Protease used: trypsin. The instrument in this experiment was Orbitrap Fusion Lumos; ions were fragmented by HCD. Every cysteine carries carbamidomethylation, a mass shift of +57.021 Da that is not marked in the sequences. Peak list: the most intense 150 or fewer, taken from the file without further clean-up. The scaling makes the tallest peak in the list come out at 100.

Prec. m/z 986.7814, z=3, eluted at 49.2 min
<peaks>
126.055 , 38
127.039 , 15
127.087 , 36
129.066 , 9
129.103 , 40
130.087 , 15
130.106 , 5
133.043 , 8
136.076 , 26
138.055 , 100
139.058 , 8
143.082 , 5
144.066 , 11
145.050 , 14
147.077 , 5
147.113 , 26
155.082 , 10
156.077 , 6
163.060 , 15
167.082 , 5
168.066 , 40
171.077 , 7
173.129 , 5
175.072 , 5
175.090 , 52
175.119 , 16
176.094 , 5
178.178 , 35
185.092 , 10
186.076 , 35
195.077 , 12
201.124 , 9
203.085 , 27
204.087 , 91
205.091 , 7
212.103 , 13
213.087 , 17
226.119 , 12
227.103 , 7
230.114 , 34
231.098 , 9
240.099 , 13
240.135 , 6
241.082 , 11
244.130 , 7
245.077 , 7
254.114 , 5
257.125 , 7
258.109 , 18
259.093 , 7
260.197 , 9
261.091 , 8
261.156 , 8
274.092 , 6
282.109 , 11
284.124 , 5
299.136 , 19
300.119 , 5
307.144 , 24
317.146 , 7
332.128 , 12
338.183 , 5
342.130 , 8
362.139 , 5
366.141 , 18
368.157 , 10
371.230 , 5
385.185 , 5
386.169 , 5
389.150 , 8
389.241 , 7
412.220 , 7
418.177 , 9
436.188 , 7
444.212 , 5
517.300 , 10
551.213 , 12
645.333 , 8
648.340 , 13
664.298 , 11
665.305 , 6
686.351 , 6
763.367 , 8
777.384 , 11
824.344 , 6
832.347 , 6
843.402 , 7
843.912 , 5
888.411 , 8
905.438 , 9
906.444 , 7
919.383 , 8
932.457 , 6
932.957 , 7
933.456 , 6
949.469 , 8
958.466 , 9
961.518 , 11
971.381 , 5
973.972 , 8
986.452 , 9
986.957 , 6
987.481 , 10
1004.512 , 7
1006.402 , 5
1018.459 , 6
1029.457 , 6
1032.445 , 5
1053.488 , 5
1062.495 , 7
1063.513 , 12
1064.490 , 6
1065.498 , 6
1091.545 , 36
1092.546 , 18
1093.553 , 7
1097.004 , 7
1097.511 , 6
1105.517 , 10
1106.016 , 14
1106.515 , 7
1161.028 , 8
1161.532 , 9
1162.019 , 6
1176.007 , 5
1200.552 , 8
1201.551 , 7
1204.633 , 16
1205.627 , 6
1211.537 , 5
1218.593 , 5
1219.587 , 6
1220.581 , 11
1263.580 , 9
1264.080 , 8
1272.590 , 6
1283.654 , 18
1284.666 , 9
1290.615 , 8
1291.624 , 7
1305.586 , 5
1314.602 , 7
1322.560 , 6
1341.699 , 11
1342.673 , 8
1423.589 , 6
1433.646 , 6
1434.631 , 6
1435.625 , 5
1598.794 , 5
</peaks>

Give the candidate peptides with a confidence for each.
AMETSTQSSGDHQEQHISVQEMQELK
Reliability: 99%

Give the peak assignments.
129.103 is y1-H2O | 130.087 is y1-NH3 | 130.106 is y1-H2O isotope | 147.113 is y1 | 175.090 is a2 | 176.094 is a2 isotope | 203.085 is b2 | 260.197 is y2 | 299.136 is internal STQ-H2O | 317.146 is internal STQ | 332.128 is b3 | 338.183 is internal HIS | 362.139 is internal MET | 368.157 is internal QEQ-H2O | 371.230 is y3-H2O | 386.169 is internal QEQ | 389.150 is internal QEM | 389.241 is y3 | 444.212 is internal SVQE | 517.300 is y4 | 648.340 is y5 | 777.384 is y6 | 888.411 is y7-NH3 | 905.438 is y7 | 906.444 is y7 isotope | 932.457 is y15 2+ | 932.957 is y15 2+ isotope | 933.456 is y15 2+ 2nd isotope | 1004.512 is y8 | 1053.488 is y18-NH3 2+ | 1091.545 is y9 | 1092.546 is y9 isotope | 1093.553 is y9 2nd isotope | 1097.004 is y19-NH3 2+ | 1097.511 is y19-NH3 2+ isotope | 1105.517 is y19 2+ | 1106.016 is y19 2+ isotope | 1106.515 is y19 2+ 2nd isotope | 1161.028 is y20-NH3 2+ | 1161.532 is y20-NH3 2+ isotope | 1204.633 is y10 | 1205.627 is y10 isotope | 1263.580 is y22 2+ | 1264.080 is y22 2+ isotope | 1305.586 is y23-NH3 2+ | 1598.794 is y13

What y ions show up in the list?
y1, y2, y3, y4, y5, y6, y7, y8, y9, y10, y13, y15, y19 and y22.